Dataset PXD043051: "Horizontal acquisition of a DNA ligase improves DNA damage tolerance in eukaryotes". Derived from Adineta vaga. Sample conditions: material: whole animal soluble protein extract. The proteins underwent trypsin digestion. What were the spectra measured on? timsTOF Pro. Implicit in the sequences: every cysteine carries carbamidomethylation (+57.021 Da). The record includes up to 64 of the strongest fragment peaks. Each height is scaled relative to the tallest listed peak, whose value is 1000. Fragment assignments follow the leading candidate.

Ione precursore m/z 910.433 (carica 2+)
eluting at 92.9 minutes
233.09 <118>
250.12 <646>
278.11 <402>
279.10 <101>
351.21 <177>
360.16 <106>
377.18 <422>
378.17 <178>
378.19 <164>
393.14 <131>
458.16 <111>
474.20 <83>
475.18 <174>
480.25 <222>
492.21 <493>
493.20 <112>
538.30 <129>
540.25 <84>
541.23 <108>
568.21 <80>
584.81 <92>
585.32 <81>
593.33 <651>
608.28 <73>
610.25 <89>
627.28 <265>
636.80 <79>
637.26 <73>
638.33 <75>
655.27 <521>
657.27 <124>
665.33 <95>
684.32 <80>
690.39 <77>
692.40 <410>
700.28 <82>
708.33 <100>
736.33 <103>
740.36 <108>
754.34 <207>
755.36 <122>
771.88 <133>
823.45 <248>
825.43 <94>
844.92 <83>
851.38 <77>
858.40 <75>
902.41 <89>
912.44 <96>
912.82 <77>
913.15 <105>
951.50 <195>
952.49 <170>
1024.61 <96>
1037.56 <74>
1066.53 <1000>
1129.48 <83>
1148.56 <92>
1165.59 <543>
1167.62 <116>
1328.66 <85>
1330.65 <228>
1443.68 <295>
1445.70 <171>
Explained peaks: y3 +GFK (351.21) | y4 +E (480.25) | y5 +L (593.33) | y6 +V (692.40) | y7 +M (823.45) | y8 +Q (951.50) | y9 +D (1066.53) | y10 +V (1165.59) | y11 +Y (1328.66) | y12 +D (1443.68) | y13^2+ +V (771.88) | b2 +NY (278.11) | b3 +V (377.18) | b4 +D (492.21) | b5 +Y (655.27) | b6 +V (754.34) | y10-NH3 (1148.56) | b3-NH3 (360.16) | b4-H2O (474.20) | b4-NH3 (475.18) | b5-H2O (637.26) | b6-H2O (736.33) | a2 (250.12) | a5 (627.28) | int. DY (279.10) | int. YVD (378.17) | int. YVDY (541.23)
Peptide: NYVDYVDQMVLEGFK
Confidence: confident, 99%
Competing matches: none found
Modified residues: none
Formula: C83H122N18O26S
Calculated mass: 1818.8498 Da
Matched intensity: 67%
Precursor neutral mass: 1818.851 Da
Residues whose order the peaks leave open: N1-Y2, G13-K15